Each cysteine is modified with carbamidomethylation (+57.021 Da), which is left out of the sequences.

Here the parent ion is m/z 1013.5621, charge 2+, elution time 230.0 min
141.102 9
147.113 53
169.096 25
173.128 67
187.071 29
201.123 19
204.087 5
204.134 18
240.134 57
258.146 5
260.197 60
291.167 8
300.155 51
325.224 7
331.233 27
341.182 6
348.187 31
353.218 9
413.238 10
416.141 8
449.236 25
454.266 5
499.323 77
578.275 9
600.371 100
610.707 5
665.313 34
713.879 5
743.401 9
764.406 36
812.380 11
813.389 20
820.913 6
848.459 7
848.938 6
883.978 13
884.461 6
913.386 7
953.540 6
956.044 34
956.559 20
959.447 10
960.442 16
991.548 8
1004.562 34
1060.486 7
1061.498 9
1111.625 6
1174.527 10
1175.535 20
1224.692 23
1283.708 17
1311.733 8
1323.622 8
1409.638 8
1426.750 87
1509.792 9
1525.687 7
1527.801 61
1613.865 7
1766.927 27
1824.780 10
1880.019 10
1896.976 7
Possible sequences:
- DALISSRPISALSDTPAAIK	0.99
Chemical formula: C88H152N24O30
Monoisotopic mass: 2025.1106 Da
Mass error: -0.5 ppm
Explained intensity: 71%
Bonds covered: 13 of 19
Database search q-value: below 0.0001
From protein: Aminopeptidase (TRIADDRAFT_36517, B3S7T8)
Protein positions: 367-386
Observed mass: 2025.110 Da
Order taken from the database: S5-R7, P8-I9, S10-L12, P16-A17
Marked peaks: 141.102 int PA-CO, 147.113 y1, 169.096 int PA, 173.128 int IS-CO, 187.071 b2, 201.123 int IS, 240.134 int PAA, 260.197 y2, 300.155 b3, 331.233 y3, 341.182 int TPAA, 353.218 int PAAI, 413.238 b4, 499.323 y5, 600.371 y6, 713.879 b14^2+, 743.401 b7, 764.406 b15^2+, 953.540 b9, 956.044 y19^2+, 1004.562 precursor-H2O^2+, 1224.692 b12, 1283.708 y13, 1311.733 b13, 1426.750 b14, 1509.792 b15-H2O, 1527.801 b15, 1766.927 b18, 1880.019 b19

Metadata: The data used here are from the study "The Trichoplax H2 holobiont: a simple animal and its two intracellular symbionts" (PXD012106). The sample comes from Trichoplax sp. H2. Conditions of this sample: material: whole animals. Cleaved with trypsin. Instrument and fragmentation method: Q Exactive, HCD.